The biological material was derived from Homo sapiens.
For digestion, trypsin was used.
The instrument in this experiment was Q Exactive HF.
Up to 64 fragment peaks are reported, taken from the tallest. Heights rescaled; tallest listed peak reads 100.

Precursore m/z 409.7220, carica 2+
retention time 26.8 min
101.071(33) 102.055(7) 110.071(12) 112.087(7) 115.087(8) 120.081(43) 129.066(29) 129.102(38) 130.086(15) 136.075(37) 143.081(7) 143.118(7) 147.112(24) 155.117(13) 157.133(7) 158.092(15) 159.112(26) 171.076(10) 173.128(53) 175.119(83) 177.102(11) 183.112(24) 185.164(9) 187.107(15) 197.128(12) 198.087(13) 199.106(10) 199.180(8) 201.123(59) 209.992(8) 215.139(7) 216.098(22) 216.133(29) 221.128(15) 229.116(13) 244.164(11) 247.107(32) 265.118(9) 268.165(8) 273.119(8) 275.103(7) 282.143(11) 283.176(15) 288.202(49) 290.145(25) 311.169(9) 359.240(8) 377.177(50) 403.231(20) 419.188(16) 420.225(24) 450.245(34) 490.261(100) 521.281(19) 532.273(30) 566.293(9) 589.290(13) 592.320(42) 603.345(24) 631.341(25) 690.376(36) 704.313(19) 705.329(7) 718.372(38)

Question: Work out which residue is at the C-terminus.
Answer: That is arginine (R).

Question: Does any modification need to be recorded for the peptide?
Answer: None.

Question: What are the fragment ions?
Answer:
y4: 490.261
y1: 175.119
y3: 377.177
y6: 690.376
a2: 101.071
b2: 129.066
y2: 290.145
y5: 603.345
b3: 216.098
y1-NH3: 158.092
b3-H2O: 198.087
b4-H2O: 311.169
y2-NH3: 273.119
immonium R-NH3: 112.087

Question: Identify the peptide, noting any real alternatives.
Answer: GASLISDR - 0.99

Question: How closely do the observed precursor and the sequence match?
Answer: The error is +0.1 ppm relative to the theoretical m/z of 409.7220.